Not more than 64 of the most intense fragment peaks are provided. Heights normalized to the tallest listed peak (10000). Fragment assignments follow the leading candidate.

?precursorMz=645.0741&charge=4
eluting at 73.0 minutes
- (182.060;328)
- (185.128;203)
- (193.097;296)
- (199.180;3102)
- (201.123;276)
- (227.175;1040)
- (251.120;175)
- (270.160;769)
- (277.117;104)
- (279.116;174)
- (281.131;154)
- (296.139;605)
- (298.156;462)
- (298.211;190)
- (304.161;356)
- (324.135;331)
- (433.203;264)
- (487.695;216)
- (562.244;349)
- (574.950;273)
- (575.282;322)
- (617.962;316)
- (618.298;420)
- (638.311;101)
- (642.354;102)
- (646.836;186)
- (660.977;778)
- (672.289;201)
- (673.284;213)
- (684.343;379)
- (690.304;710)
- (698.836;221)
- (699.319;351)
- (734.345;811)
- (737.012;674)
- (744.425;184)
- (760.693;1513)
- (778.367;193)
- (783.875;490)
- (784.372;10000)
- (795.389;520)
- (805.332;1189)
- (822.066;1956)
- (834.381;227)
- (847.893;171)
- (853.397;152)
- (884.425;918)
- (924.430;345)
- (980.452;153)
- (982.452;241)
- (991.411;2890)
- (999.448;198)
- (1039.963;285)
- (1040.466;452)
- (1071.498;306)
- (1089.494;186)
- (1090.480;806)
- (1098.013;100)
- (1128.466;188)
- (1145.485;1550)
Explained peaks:
684.343  y5
884.425  y7 +AE
999.448  y8 +D
783.875  y13^2
574.950  y14^3 +R
617.962  y15^3 +E
660.977  y16^3 +E
699.319  y17^3 +D
737.012  y18^3 +L
760.693  y19^3 +A
784.372  y20^3 +A
822.066  y21^3 +L
227.175  b2 +LL
298.211  b3 +A
853.397  y14-17^2
982.452  y16-17^2
1039.963  y17-17^2
199.180  a2
185.128  LA internal
575.282  y14^3 iso1
618.298  y15^3 iso1
1040.466  y17-17^2 iso1
Plausible peptides:
1. LLAALDEERPGRQEDAEYQAFR - confident
Mods: none
Elemental formula: C111H173N33O38
Calculated mass: 2576.2619 Da
Precursor error: +2.1 ppm
Bonds covered: 12 of 21
From protein: Zinc finger CCCH-type with G patch domain-containing protein (ZGPAT, Q8N5A5)
Protein positions: 62-83
Organism: Homo sapiens

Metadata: Taxonomy: Homo sapiens. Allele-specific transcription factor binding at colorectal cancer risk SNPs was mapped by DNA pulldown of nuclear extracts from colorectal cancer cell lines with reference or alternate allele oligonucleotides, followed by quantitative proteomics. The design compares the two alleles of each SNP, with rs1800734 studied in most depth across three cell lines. Recorded for this sample: strain: LoVo. The method of fragmentation was HCD.